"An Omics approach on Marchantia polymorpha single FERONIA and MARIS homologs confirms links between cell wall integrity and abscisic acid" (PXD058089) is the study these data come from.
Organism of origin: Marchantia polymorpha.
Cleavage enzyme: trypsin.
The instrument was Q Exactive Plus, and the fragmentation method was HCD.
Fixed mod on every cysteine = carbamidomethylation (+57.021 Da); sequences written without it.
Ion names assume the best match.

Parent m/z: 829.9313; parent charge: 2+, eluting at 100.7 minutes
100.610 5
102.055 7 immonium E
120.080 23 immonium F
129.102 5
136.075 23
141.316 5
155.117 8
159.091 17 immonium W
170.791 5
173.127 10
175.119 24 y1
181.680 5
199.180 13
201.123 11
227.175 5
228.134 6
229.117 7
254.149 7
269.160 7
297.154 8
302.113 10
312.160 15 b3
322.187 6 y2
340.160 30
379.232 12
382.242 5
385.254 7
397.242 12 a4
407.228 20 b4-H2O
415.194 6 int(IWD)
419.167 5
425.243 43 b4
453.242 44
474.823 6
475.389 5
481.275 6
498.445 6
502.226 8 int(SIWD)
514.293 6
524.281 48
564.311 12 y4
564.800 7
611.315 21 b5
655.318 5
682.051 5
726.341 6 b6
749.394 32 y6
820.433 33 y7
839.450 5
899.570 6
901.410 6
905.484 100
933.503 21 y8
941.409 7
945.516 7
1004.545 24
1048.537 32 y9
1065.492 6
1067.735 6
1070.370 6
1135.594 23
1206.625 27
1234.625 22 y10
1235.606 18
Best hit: [-17.0265]-QISIWDLAGQEIFR
Confidence: very high, 99%
Chemical formula: C77H115N19O22 | Calculated mass: 1657.8464 Da | Error: +1.0 ppm | Bonds covered: 9 of 13 | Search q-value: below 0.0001 | Neutral mass: 1657.848 Da